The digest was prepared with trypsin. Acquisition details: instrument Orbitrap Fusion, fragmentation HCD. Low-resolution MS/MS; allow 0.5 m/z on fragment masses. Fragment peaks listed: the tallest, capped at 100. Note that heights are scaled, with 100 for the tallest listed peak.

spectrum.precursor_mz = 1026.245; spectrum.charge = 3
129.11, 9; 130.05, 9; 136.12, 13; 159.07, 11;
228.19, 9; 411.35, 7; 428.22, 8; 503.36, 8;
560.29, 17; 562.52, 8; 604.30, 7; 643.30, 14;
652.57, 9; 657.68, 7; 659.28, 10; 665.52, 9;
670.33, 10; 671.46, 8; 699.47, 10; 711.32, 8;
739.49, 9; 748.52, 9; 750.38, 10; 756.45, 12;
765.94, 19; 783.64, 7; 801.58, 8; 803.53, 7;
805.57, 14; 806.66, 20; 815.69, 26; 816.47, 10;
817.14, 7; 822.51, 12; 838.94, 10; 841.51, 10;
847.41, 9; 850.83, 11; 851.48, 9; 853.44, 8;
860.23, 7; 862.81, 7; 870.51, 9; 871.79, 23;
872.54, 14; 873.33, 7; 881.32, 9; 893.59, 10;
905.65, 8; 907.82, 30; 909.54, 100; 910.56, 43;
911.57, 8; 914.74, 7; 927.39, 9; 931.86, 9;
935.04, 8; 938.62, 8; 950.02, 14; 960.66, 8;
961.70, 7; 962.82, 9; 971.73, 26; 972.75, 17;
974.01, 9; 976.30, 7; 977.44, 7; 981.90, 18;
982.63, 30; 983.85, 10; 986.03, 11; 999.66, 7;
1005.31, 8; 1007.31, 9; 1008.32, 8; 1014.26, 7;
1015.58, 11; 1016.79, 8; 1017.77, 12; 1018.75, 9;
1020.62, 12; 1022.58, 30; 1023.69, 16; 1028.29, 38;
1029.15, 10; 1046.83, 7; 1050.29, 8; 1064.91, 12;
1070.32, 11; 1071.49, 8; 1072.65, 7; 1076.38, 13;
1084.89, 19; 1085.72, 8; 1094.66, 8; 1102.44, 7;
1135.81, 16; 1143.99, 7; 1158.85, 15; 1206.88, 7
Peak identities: y6 699.47 | y8 +PL 909.54 | y9 +I 1022.58 | y10 +L 1135.81 | y17++ 938.62 | b5 604.30 | b9 1015.58 | b14++ 765.94 | b15++ +V 815.69 | b17++ +LA 907.82 | b18++ +Q 971.73 | b19++ +L 1028.29 | b20++ +I 1084.89 | y27-H2O+++ 982.63 | b7-H2O 756.45 | b8-NH3 870.51 | y8 iso1 910.56 | y9 iso1 1023.69
Interpretation: IKQPHVAIQADVDDVLAQLIPLVEAQPR, probability 90%
Elemental formula: C138H230N38O41; Calculated monoisotopic mass: 3075.7081 Da; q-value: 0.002